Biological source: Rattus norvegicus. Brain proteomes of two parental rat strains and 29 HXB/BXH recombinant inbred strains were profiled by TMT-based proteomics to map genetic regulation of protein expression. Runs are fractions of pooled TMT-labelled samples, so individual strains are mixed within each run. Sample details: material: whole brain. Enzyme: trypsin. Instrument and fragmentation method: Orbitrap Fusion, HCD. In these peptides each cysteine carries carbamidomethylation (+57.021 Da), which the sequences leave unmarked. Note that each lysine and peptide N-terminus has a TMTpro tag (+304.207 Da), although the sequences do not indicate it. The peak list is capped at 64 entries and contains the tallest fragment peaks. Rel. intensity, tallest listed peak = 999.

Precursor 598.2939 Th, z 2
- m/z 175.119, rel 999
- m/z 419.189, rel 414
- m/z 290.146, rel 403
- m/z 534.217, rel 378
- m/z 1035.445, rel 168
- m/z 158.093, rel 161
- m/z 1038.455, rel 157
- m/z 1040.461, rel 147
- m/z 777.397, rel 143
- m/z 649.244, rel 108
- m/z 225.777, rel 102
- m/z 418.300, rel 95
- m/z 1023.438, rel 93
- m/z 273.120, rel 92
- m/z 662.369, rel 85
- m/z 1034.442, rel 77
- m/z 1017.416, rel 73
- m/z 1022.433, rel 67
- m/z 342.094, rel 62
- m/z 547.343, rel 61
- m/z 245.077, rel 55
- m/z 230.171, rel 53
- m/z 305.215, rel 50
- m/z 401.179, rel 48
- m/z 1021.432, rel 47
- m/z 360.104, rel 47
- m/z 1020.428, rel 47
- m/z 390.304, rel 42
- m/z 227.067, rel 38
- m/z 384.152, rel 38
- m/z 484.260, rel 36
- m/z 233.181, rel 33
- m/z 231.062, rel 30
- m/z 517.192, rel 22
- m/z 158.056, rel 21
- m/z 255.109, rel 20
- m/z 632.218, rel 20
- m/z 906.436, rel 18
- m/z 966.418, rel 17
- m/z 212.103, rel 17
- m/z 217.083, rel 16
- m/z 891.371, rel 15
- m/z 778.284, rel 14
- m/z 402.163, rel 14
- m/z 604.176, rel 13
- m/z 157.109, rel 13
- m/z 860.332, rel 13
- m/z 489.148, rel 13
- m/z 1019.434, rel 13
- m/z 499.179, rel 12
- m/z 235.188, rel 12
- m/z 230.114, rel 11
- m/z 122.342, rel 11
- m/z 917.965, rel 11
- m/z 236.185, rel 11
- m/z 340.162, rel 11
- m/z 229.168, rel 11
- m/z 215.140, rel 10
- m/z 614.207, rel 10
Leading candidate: LEDDEDR - high
Formula: C42[13C]7H79N11[15N]2O21 | Calculated monoisotopic mass: 1194.5689 Da | Precursor mass error: +3.6 ppm | Explained intensity: 71% | Bond coverage: 6 of 6 | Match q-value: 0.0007 | From protein: MAP kinase-activating death domain protein (Madd, O08873) | Location: 1318-1324 | Protein's organism: Rattus norvegicus | Observed mass: 1194.573 Da
Peaks accounted for: {"y1": 175.119, "y2": 290.146, "y3": 419.189, "y4": 534.217, "y5": 649.244, "y6": 778.284, "b1": 418.300, "b2": 547.343, "b3": 662.369, "b4": 777.397, "b5": 906.436, "y1-18": 157.109, "y1-17": 158.093, "y2-17": 273.120, "y3-18": 401.179, "y3-17": 402.163, "y4-17": 517.192, "y5-17": 632.218, "a1": 390.304, "int. ED-28": 217.083, "int. ED-18": 227.067, "int. DD": 231.062, "int. ED": 245.077, "int. EDD-18": 342.094, "int. EDD": 360.104, "int. EDDE": 489.148, "whole tag": 305.215}